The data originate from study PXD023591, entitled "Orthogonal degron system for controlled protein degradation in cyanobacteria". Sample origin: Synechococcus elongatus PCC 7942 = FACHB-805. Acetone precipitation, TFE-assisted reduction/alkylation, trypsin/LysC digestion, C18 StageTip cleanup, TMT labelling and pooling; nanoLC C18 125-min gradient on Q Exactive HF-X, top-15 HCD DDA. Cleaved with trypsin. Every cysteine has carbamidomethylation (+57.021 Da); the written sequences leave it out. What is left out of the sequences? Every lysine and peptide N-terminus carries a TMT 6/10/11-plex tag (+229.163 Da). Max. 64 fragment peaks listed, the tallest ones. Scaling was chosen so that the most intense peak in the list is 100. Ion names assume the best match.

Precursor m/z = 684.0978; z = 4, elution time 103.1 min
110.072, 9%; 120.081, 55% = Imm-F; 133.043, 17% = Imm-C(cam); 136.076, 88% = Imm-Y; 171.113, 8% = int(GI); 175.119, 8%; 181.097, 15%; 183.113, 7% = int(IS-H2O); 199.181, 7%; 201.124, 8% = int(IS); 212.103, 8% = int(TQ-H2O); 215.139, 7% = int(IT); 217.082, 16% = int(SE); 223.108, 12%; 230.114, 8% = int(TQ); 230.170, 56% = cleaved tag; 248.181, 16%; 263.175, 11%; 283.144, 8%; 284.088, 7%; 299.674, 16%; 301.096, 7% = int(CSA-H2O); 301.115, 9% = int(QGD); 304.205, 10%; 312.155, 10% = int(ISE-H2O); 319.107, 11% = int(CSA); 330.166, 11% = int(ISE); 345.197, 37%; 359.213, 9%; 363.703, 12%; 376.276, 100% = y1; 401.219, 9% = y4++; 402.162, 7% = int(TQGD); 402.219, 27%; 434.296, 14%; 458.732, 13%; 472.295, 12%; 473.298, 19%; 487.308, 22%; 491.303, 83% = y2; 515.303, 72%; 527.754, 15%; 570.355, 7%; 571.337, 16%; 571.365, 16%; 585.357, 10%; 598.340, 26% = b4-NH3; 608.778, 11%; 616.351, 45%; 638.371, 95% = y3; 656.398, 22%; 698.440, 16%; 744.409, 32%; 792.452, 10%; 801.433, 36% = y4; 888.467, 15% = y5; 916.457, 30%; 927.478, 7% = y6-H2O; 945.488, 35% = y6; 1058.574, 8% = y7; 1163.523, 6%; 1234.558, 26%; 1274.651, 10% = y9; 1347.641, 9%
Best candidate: NGITQGDCSAIISELGSYFDK
Certainty: high
Not ruled out: none
Formula: C113[13C]8H191N27[15N]2O40S
Precursor mass error: -4.1 ppm
Matched intensity: 55%
Neutral mass: 2732.362 Da